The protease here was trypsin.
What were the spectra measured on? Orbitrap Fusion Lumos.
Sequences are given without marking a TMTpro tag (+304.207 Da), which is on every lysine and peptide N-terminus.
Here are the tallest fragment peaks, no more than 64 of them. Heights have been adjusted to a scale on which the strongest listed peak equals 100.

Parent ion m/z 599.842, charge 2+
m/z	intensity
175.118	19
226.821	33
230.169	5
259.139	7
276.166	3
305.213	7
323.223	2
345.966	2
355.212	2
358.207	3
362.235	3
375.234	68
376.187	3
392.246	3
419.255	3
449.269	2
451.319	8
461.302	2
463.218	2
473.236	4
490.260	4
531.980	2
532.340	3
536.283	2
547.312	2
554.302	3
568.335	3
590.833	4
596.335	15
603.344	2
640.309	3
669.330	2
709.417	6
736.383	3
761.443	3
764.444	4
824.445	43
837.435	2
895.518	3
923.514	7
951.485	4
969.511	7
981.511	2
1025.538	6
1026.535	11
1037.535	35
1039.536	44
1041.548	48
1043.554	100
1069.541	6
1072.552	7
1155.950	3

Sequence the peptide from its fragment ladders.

For the precursor at m/z 599.842 in charge state 2+, the neutral mass is 1197.669 Da.

y ladder, read from the C-terminal end, beginning with water plus a proton (19.018):
y1 175.118: +156.100 = R
y2 276.166: +101.048 = T
y3 375.234: +99.068 = V
y4 490.260: +115.026 = D
y5 603.344: +113.084 = L/I
Going from the last y ion to the whole peptide (MH+): 595.33 = maybe Q + Y, after taking off the terminal +304.21; order not shown

b ladder as read from the N-terminus, with a proton (1.007) as the base:
b1 362.235: +361.228 = G with the terminal +304.21
b2 449.269: +87.034 = S
b3 596.335: +147.066 = F
b4 709.417: +113.082 = L/I
b5 824.445: +115.028 = D
b6 923.514: +99.069 = V
Beyond the last b ion, up to the whole peptide (MH+, less water): 257.15 = maybe R + T; order not shown

Match: GSFIDVTR, calculated mass 1197.668 Da. Telling L from I takes more than these masses.

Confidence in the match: high
Peak annotations: y1 at 175.118 | y2-17 at 259.139 | y2 at 276.166 | whole tag at 305.213 | y3-17 at 358.207 | b1 at 362.235 | y3 at 375.234 | internal-FID at 376.187 | b2 at 449.269 | internal-SFID at 463.218 | y4-17 at 473.236 | y4 at 490.260 | a3 at 568.335 | p-18^2+ at 590.833 | b3 at 596.335 | y5 at 603.344 | b4 at 709.417 | b5 at 824.445 | a6 at 895.518 | b6 at 923.514